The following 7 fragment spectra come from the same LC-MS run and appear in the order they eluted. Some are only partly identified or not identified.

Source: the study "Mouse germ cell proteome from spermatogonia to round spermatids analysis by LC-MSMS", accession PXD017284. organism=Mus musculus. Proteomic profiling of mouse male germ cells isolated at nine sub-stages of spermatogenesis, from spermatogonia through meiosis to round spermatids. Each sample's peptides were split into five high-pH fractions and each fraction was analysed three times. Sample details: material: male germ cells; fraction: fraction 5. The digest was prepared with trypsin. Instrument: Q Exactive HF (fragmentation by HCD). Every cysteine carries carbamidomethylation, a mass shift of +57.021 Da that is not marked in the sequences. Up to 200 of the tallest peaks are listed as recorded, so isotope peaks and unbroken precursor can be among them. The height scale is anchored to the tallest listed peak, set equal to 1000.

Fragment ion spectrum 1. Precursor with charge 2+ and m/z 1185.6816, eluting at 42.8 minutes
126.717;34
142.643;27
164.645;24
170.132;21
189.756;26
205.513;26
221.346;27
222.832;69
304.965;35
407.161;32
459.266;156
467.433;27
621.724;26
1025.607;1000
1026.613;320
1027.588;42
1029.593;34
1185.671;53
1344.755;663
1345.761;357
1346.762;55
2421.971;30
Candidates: unidentified

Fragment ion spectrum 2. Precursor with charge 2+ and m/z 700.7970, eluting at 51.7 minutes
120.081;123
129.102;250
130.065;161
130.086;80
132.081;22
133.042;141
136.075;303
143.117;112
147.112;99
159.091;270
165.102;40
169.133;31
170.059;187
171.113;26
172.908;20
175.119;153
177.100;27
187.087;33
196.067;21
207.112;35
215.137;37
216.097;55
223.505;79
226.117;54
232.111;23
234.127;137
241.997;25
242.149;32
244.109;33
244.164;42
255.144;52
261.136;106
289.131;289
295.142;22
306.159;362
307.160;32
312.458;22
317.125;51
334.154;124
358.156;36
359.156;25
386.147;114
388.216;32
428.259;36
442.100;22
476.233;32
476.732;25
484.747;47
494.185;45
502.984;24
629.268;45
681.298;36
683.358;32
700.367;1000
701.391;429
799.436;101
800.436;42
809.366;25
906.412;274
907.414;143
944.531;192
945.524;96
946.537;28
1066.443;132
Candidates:
1. WFCPQCTAAMK via the M+1 peak (99%)
Peak labels: y1 147.112; y5 2+ 261.136; y6 681.298; y7 809.366; y8 906.412; y9 1066.443; b2 334.154; b3 494.185; y1-H2O 129.102; y1-NH3 130.086; a2 306.159; int. CPQ 386.147; int. PQCTAA 629.268; F immonium 120.081; C(cam) immonium 133.042; W immonium 159.091; a2 isotope 307.160; y8 isotope 907.414

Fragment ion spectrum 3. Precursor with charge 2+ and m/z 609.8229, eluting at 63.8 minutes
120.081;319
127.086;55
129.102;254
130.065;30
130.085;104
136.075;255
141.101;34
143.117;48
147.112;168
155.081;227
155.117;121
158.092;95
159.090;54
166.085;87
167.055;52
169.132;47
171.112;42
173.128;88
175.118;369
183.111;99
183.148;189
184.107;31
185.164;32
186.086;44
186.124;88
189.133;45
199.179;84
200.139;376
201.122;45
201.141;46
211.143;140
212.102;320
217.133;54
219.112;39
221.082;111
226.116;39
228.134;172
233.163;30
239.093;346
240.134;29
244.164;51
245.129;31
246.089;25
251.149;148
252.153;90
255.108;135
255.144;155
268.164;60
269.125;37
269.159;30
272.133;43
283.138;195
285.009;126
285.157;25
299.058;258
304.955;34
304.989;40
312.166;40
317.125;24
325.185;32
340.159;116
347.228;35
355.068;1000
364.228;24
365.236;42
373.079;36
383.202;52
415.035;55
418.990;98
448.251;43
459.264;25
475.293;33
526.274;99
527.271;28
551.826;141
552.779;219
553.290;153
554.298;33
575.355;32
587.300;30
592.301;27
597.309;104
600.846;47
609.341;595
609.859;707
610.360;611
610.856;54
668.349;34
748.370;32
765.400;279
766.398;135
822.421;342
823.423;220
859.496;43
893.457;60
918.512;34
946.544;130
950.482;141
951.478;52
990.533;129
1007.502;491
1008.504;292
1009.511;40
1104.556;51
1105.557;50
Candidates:
1. LPGGAGPAAGFFR via the M+1 peak (99%)
Peak labels: y1 175.118; y4 526.274; y5 597.309; y6 668.349; y7 765.400; y7 2+ 383.202; y8 822.421; y9 893.457; y10 950.482; y11 1007.502; y12 1104.556; y12 2+ 552.779; b2 211.143; b3 268.164; b4 325.185; y1-NH3 158.092; y7-NH3 748.370; a2 183.148; int. GGA 186.086; int. PGG 212.102; int. AGP 226.116; int. PAA 240.134; int. PGGA 283.138; int. PGGAG 340.159; F immonium 120.081; y7 isotope 766.398; y8 isotope 823.423; y10 isotope 951.478; y11 isotope 1008.504; y11 2nd isotope 1009.511; y12 isotope 1105.557

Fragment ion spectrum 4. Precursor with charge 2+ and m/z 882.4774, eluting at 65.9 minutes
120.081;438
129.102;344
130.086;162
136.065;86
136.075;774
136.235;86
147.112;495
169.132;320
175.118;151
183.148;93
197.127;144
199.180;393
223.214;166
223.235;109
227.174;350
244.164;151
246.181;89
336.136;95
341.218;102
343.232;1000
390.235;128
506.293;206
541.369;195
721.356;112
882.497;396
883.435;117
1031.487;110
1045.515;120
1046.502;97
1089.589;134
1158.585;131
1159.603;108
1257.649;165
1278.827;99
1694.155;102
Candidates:
1. ILYFHENQLVYPVK via the M+1 peak (99%)
Peak labels: y1 147.112; y2 246.181; y3 343.232; y4 506.293; y9 1089.589; b2 227.174; b3 390.235; b8 1045.515; b9 1158.585; b10 1257.649; y1-H2O 129.102; y1-NH3 130.086; a2 199.180; int. PV-CO 169.132; int. PV 197.127; int. QLV 341.218; F immonium 120.081; Y immonium 136.075

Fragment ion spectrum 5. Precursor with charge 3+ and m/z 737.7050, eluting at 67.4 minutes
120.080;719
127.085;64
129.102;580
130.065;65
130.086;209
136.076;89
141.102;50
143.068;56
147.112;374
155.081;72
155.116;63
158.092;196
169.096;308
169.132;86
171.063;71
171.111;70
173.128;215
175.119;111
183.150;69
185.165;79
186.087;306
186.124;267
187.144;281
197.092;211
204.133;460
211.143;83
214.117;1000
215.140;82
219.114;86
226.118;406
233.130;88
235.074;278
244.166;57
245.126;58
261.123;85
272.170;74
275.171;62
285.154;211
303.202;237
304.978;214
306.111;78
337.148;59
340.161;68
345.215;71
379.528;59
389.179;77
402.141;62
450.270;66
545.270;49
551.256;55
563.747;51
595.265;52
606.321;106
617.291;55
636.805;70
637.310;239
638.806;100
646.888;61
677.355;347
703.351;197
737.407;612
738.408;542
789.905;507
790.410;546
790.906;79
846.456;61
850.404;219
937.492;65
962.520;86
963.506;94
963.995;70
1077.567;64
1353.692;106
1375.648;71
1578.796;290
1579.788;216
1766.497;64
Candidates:
1. VNASM(+15.99)LPQYIDRPVCFVGK via the M+1 peak (99%)
Peak labels: y1 147.112; y2 204.133; y3 303.202; y4 450.270; y8 962.520; y11 1353.692; y11 2+ 677.355; y13 1578.796; y13 2+ 789.905; b2 214.117; b3 285.154; y1-H2O 129.102; y1-NH3 130.086; b2-NH3 197.092; a2 186.124; int. NA-CO 158.092; int. LP-CO 183.150; int. NA 186.087; int. LP 211.143; int. PQ 226.118; int. M(+15.99)L-CO 233.130; int. SM(+15.99) 235.074; int. M(+15.99)L 261.123; int. ASM(+15.99) 306.111; int. PQY 389.179; int. PQYID 617.291; F immonium 120.080; Y immonium 136.076; y13 2+ isotope 790.410; y13 2+ 2nd isotope 790.906; y13 isotope 1579.788

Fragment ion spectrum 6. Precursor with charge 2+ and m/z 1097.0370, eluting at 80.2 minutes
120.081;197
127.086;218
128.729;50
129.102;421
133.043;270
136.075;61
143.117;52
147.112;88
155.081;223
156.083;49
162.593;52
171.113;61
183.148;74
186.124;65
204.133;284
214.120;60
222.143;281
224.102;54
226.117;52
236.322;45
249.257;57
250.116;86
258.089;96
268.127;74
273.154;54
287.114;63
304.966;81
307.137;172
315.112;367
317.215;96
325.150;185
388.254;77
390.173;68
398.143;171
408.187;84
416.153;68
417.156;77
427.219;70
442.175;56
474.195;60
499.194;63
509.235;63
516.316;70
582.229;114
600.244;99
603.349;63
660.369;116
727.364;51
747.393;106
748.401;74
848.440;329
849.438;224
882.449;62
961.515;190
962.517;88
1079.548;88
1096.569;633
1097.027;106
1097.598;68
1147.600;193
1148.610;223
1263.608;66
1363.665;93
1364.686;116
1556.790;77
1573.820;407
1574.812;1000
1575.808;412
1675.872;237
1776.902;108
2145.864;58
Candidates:
1. GPCTTTPLTDWITSGSQALGK via the M+2 peak (99%)
Peak labels: y1 147.112; y2 204.133; y3 317.215; y4 388.254; y5 516.316; y6 603.349; y7 660.369; y8 747.393; y9 848.440; y10 961.515; y11 1147.600; y13 1363.665; y15 1573.820; b2 155.081; b3 315.112; b4 416.153; y1-H2O 129.102; y2-H2O 186.124; y15-NH3 1556.790; b4-H2O 398.143; b5-H2O 499.194; b6-H2O 600.244; a2 127.086; a3 287.114; int. PLTD 427.219; C(cam) immonium 133.043; b2 isotope 156.083; y8 isotope 748.401; y9 isotope 849.438; y10 isotope 962.517; y11 isotope 1148.610; y15 isotope 1574.812; y15 2nd isotope 1575.808

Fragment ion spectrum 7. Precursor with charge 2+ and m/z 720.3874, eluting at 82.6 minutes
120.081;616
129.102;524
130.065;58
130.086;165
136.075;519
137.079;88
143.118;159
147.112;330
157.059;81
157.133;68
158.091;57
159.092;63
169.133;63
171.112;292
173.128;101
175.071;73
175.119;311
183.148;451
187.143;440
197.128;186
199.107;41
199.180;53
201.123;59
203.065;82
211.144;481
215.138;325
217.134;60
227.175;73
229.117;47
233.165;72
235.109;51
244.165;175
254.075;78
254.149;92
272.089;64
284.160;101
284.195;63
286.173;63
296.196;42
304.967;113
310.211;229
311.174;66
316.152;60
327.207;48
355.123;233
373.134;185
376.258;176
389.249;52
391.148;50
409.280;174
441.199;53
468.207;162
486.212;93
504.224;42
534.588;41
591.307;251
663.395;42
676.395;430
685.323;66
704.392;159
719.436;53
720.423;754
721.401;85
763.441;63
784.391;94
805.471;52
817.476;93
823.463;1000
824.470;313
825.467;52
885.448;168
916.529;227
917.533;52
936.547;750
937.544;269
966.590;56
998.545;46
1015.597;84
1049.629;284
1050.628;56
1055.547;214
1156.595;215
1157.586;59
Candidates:
1. N(+0.98)SSTLLFSSLITR (98%)
Peak labels: y1 175.119; y3 389.249; y6 676.395; y7 823.463; y8 936.547; y9 1049.629; b2 203.065; b4 391.148; b5 504.224; y1-NH3 158.091; b3-H2O 272.089; b4-H2O 373.134; b5-H2O 486.212; a2 175.071; F immonium 120.081; y7 isotope 824.470; y7 2nd isotope 825.467; y8 isotope 937.544; y9 isotope 1050.628